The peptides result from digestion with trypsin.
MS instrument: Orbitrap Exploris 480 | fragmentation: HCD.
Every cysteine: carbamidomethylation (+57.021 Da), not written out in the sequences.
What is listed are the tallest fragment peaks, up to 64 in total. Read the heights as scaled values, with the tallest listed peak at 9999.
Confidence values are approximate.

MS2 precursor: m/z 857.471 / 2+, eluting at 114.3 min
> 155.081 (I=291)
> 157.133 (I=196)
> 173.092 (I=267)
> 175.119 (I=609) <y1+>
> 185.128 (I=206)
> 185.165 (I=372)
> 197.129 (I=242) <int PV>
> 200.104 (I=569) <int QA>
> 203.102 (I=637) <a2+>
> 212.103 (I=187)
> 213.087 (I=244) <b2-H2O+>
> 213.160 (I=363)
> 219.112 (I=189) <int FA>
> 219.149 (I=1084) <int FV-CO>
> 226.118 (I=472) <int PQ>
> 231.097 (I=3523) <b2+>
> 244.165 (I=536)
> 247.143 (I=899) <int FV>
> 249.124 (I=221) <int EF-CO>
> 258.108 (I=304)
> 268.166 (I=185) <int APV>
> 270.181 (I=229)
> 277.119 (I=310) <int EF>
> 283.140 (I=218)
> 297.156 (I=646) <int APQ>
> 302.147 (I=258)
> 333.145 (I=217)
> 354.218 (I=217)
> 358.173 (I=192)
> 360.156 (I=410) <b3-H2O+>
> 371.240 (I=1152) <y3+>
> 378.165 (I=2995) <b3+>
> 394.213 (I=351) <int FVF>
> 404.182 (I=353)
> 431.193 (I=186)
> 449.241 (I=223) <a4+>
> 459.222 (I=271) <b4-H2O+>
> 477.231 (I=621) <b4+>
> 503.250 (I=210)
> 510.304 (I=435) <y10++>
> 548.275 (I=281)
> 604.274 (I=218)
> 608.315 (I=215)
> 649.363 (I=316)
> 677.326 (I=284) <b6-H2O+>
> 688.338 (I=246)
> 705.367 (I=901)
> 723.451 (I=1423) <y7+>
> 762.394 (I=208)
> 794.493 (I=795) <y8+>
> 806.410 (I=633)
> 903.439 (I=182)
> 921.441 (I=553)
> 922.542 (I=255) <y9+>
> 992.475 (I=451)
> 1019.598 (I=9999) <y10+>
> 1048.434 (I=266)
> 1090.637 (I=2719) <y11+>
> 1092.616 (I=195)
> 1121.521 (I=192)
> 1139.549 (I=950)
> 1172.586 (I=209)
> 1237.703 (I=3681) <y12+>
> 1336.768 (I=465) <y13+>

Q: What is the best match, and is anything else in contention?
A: TEFVFAPQAPVGVPVR (almost certain, 99%)

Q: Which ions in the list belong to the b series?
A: b2, b3 and b4.

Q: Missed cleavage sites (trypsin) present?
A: No, none.

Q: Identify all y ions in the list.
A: y1, y3, y7, y8, y9, y10, y11, y12 and y13.

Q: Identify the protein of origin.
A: Probable 2-keto-4-pentenoate hydratase / 2-oxohepta-3-ene-1,7-dioic acid hydratase (Catechol pathway) oxidoreductase protein (Rmet_0279, Q1LRR1), residues 35 to 50.